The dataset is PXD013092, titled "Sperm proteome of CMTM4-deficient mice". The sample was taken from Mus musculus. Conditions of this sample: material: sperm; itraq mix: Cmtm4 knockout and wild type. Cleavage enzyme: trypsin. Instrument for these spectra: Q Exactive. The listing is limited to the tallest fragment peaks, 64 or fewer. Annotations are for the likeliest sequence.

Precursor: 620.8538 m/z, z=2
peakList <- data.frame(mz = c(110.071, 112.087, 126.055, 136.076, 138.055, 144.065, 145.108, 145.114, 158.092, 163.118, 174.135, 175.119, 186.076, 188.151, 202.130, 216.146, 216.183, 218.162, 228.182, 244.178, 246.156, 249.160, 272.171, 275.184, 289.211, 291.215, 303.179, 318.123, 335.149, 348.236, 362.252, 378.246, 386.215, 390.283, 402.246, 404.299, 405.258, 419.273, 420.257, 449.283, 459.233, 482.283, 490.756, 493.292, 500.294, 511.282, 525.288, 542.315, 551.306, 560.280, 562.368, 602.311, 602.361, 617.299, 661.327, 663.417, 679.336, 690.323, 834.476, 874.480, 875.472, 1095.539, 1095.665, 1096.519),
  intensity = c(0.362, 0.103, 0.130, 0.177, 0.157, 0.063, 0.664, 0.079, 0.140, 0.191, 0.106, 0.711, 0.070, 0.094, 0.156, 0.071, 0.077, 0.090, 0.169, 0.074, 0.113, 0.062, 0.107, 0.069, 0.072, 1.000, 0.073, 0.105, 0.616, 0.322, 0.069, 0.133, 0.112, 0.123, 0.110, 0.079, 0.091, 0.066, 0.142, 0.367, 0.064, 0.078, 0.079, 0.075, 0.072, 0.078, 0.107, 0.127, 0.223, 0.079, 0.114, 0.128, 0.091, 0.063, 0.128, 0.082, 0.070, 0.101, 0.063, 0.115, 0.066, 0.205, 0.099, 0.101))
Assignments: 291.215 = y1 +K(+144.10); 348.236 = y2 +G; 449.283 = y3 +T; 562.368 = y4 +I; 663.417 = y5 +T; 202.130 = b1 +(+144.10)-G; 303.179 = b2 +T; 679.336 = b6; 834.476 = y7-NH3; 511.282 = y9-H2O 2+; 459.233 = b4-H2O; 560.280 = b5-H2O; 661.327 = b6-H2O; 174.135 = a1; 275.184 = a2; 145.108 = tag ion
Call: (+144.10)-GTSSTTITGK(+144.10), high, 99%
Protein match: Plasminogen (Plg, P20918) | Observed mass: 1239.693 Da | Order not fixed by the main ion series: S3-T5